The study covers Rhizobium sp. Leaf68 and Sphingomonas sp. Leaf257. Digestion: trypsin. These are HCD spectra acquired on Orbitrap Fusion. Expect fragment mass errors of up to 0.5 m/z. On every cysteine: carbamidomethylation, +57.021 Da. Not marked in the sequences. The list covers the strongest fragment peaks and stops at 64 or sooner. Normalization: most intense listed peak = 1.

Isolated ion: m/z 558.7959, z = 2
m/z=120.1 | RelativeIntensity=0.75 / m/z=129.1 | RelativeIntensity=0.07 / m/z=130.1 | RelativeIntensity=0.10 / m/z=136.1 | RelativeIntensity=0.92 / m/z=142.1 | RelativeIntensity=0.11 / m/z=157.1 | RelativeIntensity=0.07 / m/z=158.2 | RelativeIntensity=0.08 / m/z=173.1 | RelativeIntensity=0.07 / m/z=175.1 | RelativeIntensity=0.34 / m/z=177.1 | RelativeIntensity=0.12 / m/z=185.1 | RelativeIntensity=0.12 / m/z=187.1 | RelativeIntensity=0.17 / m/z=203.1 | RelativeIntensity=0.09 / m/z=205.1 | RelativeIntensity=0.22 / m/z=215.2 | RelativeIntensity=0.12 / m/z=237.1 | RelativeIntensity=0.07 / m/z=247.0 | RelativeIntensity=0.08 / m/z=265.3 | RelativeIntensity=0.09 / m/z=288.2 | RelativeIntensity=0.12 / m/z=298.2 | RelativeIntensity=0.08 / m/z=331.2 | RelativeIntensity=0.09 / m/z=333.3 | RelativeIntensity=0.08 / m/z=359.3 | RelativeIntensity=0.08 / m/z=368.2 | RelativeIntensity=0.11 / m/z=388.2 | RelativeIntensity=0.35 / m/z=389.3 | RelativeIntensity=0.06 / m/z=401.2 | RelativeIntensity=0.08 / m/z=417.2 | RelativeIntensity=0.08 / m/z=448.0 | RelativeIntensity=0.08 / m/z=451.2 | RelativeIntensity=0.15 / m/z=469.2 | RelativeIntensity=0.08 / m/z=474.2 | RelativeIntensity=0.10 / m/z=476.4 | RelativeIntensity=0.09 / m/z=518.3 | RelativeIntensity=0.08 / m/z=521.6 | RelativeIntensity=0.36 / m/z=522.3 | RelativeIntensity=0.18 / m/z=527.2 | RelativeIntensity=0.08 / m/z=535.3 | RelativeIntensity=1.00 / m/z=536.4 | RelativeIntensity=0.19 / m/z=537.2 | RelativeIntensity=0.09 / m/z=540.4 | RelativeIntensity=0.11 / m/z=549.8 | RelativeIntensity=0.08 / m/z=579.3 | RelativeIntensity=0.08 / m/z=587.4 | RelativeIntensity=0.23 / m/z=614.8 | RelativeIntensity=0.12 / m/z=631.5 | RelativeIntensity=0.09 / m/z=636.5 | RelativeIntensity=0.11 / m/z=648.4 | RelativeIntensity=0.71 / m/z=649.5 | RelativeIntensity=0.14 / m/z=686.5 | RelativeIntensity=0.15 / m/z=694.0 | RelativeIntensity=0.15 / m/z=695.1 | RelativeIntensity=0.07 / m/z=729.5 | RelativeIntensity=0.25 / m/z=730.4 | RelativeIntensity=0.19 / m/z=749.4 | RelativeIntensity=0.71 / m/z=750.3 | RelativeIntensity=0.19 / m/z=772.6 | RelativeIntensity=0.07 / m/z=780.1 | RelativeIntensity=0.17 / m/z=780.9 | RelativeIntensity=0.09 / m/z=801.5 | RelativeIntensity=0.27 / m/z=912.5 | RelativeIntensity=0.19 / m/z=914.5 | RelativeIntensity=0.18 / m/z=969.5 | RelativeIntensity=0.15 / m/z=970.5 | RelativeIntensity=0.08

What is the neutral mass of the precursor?
The neutral mass is 1115.577 Da, from (m/z − 1.00728) × 2.

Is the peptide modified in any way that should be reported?
No reportable modification.

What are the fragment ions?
{"Y immonium": 136.1, "y1-H2O": 157.1, "y1": 175.1, "a2": 177.1, "b2-H2O": 187.1, "b2": 205.1, "y3": 331.2, "b3": 368.2, "y4": 388.2, "y4 M+1": 389.3, "b4-H2O": 451.2, "b4": 469.2, "y5-NH3": 518.3, "y5": 535.3, "y5 M+1": 536.4, "parent-H2O²⁺": 549.8, "y6": 648.4, "y6 M+1": 649.5, "b6": 729.5, "y7": 749.4, "y7 M+1": 750.3, "y8": 912.5, "a9": 914.5, "y9": 969.5, "y9 M+1": 970.5}

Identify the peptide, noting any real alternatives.
FGYTLFGGVR, probability 99%